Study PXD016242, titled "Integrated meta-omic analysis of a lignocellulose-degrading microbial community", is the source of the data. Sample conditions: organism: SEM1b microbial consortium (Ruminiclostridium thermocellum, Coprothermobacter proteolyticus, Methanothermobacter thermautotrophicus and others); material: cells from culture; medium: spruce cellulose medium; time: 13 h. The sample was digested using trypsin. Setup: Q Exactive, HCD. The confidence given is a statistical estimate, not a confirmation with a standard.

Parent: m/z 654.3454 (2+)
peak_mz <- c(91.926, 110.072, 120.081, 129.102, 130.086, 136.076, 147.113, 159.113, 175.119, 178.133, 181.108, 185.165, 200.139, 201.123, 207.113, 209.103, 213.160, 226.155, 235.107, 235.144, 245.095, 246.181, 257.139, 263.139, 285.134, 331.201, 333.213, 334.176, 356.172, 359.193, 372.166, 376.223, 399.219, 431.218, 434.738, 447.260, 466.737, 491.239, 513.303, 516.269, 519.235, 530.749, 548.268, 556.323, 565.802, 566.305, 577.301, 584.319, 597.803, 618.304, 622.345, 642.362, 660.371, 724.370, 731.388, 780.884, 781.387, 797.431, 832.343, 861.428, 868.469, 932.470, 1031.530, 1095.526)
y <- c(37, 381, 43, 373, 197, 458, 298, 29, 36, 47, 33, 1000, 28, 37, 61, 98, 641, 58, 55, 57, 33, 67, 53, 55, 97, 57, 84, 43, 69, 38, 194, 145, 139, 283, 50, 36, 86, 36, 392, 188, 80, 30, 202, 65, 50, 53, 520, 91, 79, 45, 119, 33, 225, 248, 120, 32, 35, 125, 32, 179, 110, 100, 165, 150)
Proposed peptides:
#1 IVYAHFPM(ox)SVK (99%)
Mods: oxidation on M8
Precursor error: +1.4 ppm
Intensity explained: 93%
Bonds covered: 9 of 10
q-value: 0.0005
Observed mass: 1306.676 Da
Order not fixed by the main ion series: P7-M8
Ions assigned: 147.113 y1 +K, 246.181 y2 +V, 333.213 y3 +S, 577.301 y5 +PM(ox), 724.370 y6 +F, 861.428 y7 +H, 431.218 y7++, 932.470 y8 +A, 466.737 y8++, 1095.526 y9 +Y, 548.268 y9++, 597.803 y10++ +V, 213.160 b2 +IV, 376.223 b3 +Y, 447.260 b4 +A, 584.319 b5 +H, 731.388 b6 +F, 129.102 y1-H2O, 130.086 y1-NH3, 513.303 y5-CH4SO, 660.371 y6-CH4SO, 797.431 y7-CH4SO, 399.219 y7-CH4SO++, 868.469 y8-CH4SO, 434.738 y8-CH4SO++, 1031.530 y9-CH4SO, 516.269 y9-CH4SO++, 565.802 y10-CH4SO++, 566.305 b5-H2O, 185.165 a2, 556.323 a5, 622.345 p-CH4SO++, 181.108 int AH-CO, 207.113 int YA-CO, 209.103 int AH, 235.107 int YA, 235.144 int VY-CO, 245.095 int PM(ox), 257.139 int HF-CO, 263.139 int VY, 285.134 int HF, 334.176 int VYA, 356.172 int AHF, 372.166 int YAH, 519.235 int YAHF, 110.072 imm H, 120.081 imm F, 136.076 imm Y